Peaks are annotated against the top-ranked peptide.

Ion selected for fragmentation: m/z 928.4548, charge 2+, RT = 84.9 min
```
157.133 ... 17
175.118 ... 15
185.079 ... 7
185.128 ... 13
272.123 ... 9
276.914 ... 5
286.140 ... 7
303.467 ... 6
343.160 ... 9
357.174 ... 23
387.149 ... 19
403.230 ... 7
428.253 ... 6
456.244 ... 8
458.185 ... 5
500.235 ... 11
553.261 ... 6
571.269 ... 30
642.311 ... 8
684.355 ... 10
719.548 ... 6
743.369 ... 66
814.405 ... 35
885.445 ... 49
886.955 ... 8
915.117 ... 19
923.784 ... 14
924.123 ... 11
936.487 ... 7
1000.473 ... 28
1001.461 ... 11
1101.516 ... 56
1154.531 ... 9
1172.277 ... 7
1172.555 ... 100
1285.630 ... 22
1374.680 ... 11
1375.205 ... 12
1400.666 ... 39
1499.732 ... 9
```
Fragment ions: y11 1172.555, y6 743.369, y10 1101.516, y8 885.445, y13 1400.666, y7 814.405, b6 571.269, y9 1000.473, b4 357.174, y12 1285.630, internal-GDVD 387.149, a2 157.133, y1 175.118, b2 185.128, b7 684.355, internal-NEV 343.160, y14 1499.732, y11-H2O 1154.531, internal-GDV 272.123, b5 456.244, internal-IGD 286.140, y3 403.230, b6-H2O 553.261, a5 428.253
Peptide: AIGDVDIATDAAPNEVER
Confidence in the match: 99%
Alternatives: nothing close
Formula: C77H126N22O31
Precursor error: -0.5 ppm
Matched intensity: 80%
Protein match: CCA-adding enzyme (cca, A0ABN3ZEX5)
Protein positions: 37-54
Taxon: Bacillus atrophaeus
Order not shown by the fragments: A1-I2, G3-D4, P13-E15, V16-E17

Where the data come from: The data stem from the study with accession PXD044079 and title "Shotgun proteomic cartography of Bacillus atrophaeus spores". Species of origin: Bacillus atrophaeus ATCC 9372. Protein digestion was performed with trypsin. Data were collected on Q Exactive HF.